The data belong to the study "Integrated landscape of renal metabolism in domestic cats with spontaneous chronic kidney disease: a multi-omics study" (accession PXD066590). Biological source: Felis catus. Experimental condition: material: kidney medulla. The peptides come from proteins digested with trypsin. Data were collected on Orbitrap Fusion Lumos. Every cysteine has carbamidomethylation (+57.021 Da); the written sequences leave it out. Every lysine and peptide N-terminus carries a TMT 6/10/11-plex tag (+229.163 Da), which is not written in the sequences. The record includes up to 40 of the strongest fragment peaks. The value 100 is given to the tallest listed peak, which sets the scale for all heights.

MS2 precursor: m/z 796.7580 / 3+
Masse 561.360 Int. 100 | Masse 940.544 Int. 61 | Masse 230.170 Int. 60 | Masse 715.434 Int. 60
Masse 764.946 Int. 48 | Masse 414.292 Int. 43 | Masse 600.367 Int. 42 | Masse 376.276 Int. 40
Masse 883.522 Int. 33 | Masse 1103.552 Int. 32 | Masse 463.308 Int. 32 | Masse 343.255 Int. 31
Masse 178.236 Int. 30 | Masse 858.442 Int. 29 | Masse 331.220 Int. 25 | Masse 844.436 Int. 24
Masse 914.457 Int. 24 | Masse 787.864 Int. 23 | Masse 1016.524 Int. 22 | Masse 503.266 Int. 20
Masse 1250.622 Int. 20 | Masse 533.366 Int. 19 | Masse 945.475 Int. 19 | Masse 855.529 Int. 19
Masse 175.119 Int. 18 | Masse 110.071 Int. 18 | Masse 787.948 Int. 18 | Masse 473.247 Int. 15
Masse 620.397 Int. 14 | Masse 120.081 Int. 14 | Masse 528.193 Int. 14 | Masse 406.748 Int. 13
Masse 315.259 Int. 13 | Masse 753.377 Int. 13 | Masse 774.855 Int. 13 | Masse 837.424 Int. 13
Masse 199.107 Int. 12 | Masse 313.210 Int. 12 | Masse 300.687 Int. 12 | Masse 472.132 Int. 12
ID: IAFPGPAGPTFSATEDHSK
Confidence: 99%
Modifications: only the fixed ones
Share of listed intensity explained: 72%
Protein match: Deoxyribonuclease-2-alpha (DNASE2, A0ABI8ARS7)
Position in protein: 323-341
Order not fixed by the main ion series: P4-G5, P6-A7, P9-T10, E15-D16
Explained peaks:
imm H: 110.071
imm F: 120.081
internal PT: 199.107
intact tag: 230.170
y3 2+: 300.687
a1: 315.259
b1: 343.255
y1: 376.276
b2: 414.292
y2: 463.308
y6 2+: 473.247
a3: 533.366
b3: 561.360
y3: 600.367
b5: 715.434
y12 2+: 753.377
y14 2+: 837.424
y5: 844.436
a7: 855.529
b7: 883.522
y16 2+: 914.457
b8: 940.544
y7: 1016.524
y8: 1103.552
y9: 1250.622